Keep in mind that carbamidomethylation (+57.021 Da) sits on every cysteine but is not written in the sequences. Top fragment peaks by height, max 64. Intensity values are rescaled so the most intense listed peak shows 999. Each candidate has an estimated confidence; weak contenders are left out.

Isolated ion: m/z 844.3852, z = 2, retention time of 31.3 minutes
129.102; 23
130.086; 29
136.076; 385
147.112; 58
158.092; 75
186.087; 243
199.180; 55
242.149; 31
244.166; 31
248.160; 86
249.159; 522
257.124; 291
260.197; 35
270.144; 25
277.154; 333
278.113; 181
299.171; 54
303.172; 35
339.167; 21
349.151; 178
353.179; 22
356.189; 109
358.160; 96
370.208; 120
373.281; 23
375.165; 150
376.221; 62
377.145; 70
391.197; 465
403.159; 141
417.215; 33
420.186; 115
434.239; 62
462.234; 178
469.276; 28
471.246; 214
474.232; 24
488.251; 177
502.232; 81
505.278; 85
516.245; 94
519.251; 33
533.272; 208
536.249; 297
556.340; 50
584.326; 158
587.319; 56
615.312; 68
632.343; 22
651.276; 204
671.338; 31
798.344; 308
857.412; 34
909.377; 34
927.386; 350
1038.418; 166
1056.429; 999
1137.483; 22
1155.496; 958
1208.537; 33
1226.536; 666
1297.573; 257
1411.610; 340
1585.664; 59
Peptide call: LYNAAVEEFDCQTK - 99%
Modified residues: only the fixed ones
Molecular formula: C73H110N18O26S
Theoretical neutral mass: 1686.7559 Da
Error: -0.1 ppm
Bonds covered: 12 of 13
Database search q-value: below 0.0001
Source protein: Neuropeptide (NEZAVI_LOCUS13199, A0A9P0MRU4)
Measured neutral mass: 1686.756 Da
Peaks accounted for: y1-H2O at 129.102, y1-NH3 at 130.086, immonium Y at 136.076, y1 at 147.112, int NA-CO at 158.092, int NA at 186.087, int AAV at 242.149, y2 at 248.160, a2 at 249.159, int NAA at 257.124, b2 at 277.154, int YN at 278.113, int YNA at 349.151, int VEE at 358.160, y3 at 376.221, b3 at 391.197, int YNAA at 420.186, a4 at 434.239, b4 at 462.234, a5 at 505.278, b5-NH3 at 516.245, b5 at 533.272, y4 at 536.249, b6-NH3 at 615.312, b6 at 632.343, y5 at 651.276, y6 at 798.344, y7-H2O at 909.377, y7 at 927.386, y8-H2O at 1038.418, y8 at 1056.429, y9-H2O at 1137.483, y9 at 1155.496, y10 at 1226.536, y11 at 1297.573, y12 at 1411.610

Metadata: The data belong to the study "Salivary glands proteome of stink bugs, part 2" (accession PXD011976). The origin of the sample is Nezara viridula. Sample conditions: material: salivary glands; sex and stage: mature female; extract: soluble protein extract, trypsin digest. Digestion protease: trypsin. Which instrument? Q Exactive Plus.